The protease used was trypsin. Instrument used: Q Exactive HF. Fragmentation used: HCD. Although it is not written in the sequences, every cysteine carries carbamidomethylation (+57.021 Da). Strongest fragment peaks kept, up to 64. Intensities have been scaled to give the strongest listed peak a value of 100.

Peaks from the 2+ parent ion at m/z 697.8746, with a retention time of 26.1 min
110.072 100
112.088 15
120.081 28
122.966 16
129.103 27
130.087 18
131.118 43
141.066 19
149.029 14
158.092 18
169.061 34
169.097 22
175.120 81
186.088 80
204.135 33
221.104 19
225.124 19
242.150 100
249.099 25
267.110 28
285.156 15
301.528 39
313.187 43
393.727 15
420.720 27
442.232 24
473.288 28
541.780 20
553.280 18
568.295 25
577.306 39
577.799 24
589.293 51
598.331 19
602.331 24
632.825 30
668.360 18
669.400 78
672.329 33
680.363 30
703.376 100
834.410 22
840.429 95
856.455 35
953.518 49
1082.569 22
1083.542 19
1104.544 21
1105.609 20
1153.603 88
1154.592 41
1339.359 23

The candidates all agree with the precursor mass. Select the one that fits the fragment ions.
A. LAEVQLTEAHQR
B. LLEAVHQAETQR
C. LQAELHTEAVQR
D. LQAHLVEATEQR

Answer: C
The matched b and y ions number 1 for A, 1 for B, 14 for C and 7 for D.

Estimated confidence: 99%
Assigned peaks:
110.072  immonium H
703.376  y(6)
242.150  b(2)
840.429  y(7)
1153.603  y(10)
175.120  y(1)
953.518  y(8)
313.187  b(3)
577.306  y(10)++
632.825  y(11)-NH3++
473.288  y(4)
420.720  y(7)++
568.295  y(10)-H2O++
442.232  b(4)
602.331  y(5)
1082.569  y(9)
541.780  y(9)++
225.124  b(2)-NH3
158.092  y(1)-NH3
112.088  immonium R-NH3